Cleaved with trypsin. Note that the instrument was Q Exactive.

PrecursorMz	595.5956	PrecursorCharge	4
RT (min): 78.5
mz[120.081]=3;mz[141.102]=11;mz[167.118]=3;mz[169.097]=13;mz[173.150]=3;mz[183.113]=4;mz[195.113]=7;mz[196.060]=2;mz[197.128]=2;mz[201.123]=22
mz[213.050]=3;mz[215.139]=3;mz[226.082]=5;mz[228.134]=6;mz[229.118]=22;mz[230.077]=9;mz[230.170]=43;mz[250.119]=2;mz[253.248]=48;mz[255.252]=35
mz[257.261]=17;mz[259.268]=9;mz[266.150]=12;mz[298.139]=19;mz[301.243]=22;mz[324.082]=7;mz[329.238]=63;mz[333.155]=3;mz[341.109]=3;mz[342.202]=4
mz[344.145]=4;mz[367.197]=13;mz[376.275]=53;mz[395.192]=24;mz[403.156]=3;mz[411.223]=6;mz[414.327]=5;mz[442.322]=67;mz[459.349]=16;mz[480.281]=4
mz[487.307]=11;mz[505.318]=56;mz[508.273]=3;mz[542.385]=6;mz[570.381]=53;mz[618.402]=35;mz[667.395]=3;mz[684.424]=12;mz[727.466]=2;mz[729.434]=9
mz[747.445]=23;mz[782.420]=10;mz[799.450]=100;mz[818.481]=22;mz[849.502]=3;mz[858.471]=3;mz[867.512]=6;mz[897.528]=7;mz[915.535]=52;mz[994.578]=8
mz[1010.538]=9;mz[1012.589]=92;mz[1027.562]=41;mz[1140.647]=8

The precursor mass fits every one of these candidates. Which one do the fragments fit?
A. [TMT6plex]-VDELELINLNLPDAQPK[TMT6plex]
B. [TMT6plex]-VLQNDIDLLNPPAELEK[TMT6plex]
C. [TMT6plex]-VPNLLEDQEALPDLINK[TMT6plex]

Choose B, [TMT6plex]-VLQNDIDLLNPPAELEK[TMT6plex]. How many b and y ions does each candidate match? 2 for A, 14 for B and 2 for C.

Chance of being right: 99%
What each peak is:
799.450 b5
1012.589 y7
442.322 b2
329.238 b1
505.318 y2
570.381 b3
376.275 y1
915.535 y6
230.170 tag ion
1027.562 b7
618.402 y3
395.192 int. PPAE
747.445 y4
818.481 y5
201.123 int. DI-CO
229.118 int. DI
301.243 a1
298.139 int. PAE
169.097 int. PA
684.424 b4
266.150 int. PPA
141.102 int. PA-CO
487.307 y2-H2O
782.420 b5-NH3
1010.538 b7-NH3
729.434 y4-H2O
230.077 int. ND
994.578 y7-H2O
1140.647 b8
195.113 int. PP
897.528 y6-H2O
542.385 a3
411.223 int. PAEL
228.134 int. LN
414.327 a2
342.202 int. IDL
344.145 int. DID
167.118 int. PP-CO
667.395 b4-NH3
508.273 int. PPAEL